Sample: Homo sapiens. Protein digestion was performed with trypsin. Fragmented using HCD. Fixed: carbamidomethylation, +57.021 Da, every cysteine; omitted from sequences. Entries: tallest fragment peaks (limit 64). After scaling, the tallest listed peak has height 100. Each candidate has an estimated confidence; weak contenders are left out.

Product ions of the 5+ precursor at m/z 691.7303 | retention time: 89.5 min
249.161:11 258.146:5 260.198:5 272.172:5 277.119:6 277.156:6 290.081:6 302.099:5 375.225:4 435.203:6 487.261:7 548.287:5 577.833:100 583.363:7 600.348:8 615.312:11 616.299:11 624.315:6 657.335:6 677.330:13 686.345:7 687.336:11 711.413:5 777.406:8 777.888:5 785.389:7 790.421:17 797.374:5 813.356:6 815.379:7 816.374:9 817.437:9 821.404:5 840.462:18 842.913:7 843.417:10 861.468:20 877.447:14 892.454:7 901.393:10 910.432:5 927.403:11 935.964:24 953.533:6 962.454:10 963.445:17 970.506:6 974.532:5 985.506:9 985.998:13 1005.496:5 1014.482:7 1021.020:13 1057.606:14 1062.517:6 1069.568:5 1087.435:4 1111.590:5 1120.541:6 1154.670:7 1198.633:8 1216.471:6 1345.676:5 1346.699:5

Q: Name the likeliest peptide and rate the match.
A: ANEFHDVNCEVVAVSVDSHFSHLAW(kyn)INTPR (prob. 90%)

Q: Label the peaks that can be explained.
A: 935.964 is y16(2+), 861.468 is y7, 790.421 is y6, 1021.020 is y18(2+), 927.403 is b8, 843.417 is y22(3+), 985.506 is y17(2+), 1198.633 is y10, 600.348 is y5, 842.913 is y14(2+), 892.454 is y15(2+), 487.261 is y4, 785.389 is y13(2+), 813.356 is b7, 624.315 is y16(3+), 1216.471 is b10, 657.335 is y17(3+), 974.532 is y8, 1111.590 is y9, 272.172 is y2, 258.146 is int AVS, 1087.435 is b9

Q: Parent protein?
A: Thioredoxin-dependent peroxide reductase, mitochondrial (PRDX3, P30048), residues 119 to 148.